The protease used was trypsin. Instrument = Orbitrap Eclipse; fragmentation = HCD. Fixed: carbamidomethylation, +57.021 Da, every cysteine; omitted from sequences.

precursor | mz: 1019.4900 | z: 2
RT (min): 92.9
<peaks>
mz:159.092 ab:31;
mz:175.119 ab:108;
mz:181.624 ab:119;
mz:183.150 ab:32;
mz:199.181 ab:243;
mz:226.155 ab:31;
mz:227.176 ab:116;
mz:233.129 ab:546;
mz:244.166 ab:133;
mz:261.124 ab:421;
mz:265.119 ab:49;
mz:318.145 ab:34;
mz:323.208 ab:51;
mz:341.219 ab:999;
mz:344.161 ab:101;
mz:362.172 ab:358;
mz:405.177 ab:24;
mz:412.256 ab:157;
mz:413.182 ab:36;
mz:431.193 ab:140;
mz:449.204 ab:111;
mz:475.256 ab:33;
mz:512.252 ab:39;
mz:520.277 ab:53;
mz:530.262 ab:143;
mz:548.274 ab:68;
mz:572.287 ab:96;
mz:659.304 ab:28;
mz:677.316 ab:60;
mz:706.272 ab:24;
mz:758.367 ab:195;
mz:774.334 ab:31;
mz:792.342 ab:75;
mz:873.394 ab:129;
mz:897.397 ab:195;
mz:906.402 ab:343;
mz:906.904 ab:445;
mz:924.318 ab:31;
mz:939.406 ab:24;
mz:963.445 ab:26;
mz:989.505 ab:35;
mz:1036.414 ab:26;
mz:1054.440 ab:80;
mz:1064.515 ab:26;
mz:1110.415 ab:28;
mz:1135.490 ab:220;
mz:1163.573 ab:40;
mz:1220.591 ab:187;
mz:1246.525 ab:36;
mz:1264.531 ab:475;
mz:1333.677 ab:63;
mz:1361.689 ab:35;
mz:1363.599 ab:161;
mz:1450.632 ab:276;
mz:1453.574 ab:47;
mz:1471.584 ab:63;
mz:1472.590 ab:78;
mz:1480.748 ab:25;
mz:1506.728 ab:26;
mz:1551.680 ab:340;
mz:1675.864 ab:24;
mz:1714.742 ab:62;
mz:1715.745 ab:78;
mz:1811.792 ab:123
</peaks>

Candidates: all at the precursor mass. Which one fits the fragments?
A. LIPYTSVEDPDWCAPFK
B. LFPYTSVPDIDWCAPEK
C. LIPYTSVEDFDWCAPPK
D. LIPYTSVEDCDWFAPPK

C
Match counts for b and y ions: 9 for A, 0 for B, 15 for C and 12 for D.

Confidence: 0.99
Assigned peaks: 159.092: immonium W; 199.181: a2; 226.155: y2-H2O; 227.176: b2; 233.129: internal-PY-CO; 244.166: y2; 261.124: internal-PY; 265.119: internal-YT; 323.208: y3-H2O; 341.219: y3; 344.161: internal-PYT-H2O; 362.172: internal-PYT; 412.256: y4; 449.204: internal-PYTS; 475.256: internal-IPYT; 548.274: internal-PYTSV; 572.287: y5; 677.316: internal-PYTSVE; 758.367: y6; 873.394: y7; 897.397: y15-H2O^2; 906.402: y15^2; 906.904: y15^2 M+1; 1135.490: y9; 1246.525: y10-H2O; 1264.531: y10; 1363.599: y11; 1450.632: y12; 1551.680: y13; 1714.742: y14; 1715.745: y14 M+1; 1811.792: y15